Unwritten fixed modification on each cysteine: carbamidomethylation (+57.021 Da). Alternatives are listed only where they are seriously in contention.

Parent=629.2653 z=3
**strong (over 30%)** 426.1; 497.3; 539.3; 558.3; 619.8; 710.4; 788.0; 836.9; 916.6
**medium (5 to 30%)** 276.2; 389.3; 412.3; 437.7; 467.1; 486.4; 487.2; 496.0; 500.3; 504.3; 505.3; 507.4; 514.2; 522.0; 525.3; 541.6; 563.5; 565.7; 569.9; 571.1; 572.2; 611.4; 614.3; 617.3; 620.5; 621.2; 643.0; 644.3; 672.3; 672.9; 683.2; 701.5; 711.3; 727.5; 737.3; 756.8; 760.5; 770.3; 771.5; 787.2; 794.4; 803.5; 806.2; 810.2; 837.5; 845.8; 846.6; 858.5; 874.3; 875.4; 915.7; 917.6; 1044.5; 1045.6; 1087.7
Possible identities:
* S(+79.97)IDAGVDASDDQQDITR, medium
* SIDAGVDAS(+79.97)DDQQDITR, very low
Assignments (top candidate):
- 276.2: y2
- 389.3: y3
- 426.1: b5-H3PO4
- 467.1: b4
- 496.0: y8^2+
- 497.3: b10-H2O^2+
- 504.3: y4
- 525.3: b6-H3PO4
- 539.3: y9^2+
- 614.3: y5-H2O
- 643.0: b13-H3PO4^2+
- 710.4: y13^2+
- 756.8: b15-H3PO4^2+
- 760.5: y6
- 803.5: y15^2+

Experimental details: Sample details: organism: Chlamydomonas reinhardtii; material: cells; genotype: tar1-1 mutant; medium: photoautotrophic, nitrogen-deficient, air with 5% CO2. For digestion, trypsin was used. Which instrument? LTQ Orbitrap. Fragment tolerance: 0.5 m/z.